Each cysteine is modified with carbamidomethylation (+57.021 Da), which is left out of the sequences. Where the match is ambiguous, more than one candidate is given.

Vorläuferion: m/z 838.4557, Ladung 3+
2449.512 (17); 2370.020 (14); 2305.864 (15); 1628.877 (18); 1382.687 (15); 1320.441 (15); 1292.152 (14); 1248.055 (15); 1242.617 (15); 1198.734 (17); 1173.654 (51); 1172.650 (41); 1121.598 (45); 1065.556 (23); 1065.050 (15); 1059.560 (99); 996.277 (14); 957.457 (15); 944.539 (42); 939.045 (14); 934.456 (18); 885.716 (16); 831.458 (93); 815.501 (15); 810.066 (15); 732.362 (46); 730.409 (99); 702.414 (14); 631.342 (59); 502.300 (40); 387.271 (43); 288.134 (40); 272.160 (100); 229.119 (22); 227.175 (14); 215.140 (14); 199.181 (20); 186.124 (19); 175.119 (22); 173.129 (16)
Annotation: y1 at 175.119; y3 at 387.271; y4 at 502.300; y5 at 631.342; y6 at 730.409; y7 at 831.458; y8 at 944.539; y9 at 1059.560; y10 at 1172.650; y14 at 1628.877; y19(2+) at 1065.050; y20(2+) at 1121.598; b3 at 272.160; b12 at 1242.617; IL-CO internal at 199.181; LT internal at 215.140; IL internal at 227.175; LN(deam) internal at 229.119; y19(2+) isotope at 1065.556; y10 isotope at 1173.654
Peptide call: TGILN(deam)EGAKLEDVLDLTVEDVLR, strong, 95%
Modifications: deamidation on N5 | Error: +7.2 ppm | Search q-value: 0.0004 | Taxon: Methanothermobacter thermautotrophicus

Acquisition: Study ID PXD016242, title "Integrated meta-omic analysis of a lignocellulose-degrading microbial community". Sample conditions: organism: SEM1b microbial consortium (Ruminiclostridium thermocellum, Coprothermobacter proteolyticus, Methanothermobacter thermautotrophicus and others); material: cells from culture; medium: spruce cellulose medium; time: 13 h. Cleavage enzyme: trypsin. Instrument: Q Exactive; fragmentation: HCD.